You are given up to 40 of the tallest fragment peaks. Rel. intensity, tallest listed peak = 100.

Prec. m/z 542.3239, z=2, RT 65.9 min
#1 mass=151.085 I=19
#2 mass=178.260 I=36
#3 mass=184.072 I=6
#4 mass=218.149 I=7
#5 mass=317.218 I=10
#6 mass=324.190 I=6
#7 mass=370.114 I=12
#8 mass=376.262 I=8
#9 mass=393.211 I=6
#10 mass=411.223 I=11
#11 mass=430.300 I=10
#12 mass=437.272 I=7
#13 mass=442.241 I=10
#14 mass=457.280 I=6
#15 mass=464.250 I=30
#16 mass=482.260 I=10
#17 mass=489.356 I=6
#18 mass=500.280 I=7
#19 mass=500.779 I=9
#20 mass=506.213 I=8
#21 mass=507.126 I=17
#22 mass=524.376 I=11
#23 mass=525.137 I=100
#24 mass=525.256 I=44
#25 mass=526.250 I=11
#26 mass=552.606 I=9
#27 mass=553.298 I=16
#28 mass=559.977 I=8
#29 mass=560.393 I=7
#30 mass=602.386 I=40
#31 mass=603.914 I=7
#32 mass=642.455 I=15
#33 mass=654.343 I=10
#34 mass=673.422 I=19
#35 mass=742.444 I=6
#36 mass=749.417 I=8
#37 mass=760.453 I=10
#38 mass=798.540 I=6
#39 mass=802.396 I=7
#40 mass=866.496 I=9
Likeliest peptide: (-17.03)-QVLSAATIVAK
Posterior probability: 0.99
Mods: cyclisation to pyroglutamate on the N-terminus; Chemical formula: C49H86N12O15; Bond coverage: 8 of 10; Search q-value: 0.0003; Measured neutral mass: 1082.633 Da
Fragment matches: 218.149: y2, 317.218: y3, 430.300: y4, 602.386: y6, 673.422: y7, 760.453: y8, 437.272: y9^2, 324.190: b3, 411.223: b4, 482.260: b5, 553.298: b6, 654.343: b7, 866.496: b9, 742.444: y8-H2O, 393.211: b4-H2O, 464.250: b5-H2O, 749.417: b8-H2O

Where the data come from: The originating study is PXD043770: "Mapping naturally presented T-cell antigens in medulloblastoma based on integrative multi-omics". The sample was obtained from Homo sapiens. Sample details: material: brain tumor tissue; clinical group: medulloblastoma; extract: HLA class I immunoprecipitation (W6/32). These are peptides measured without any protease digest. Acquired on Orbitrap Fusion Lumos with CID.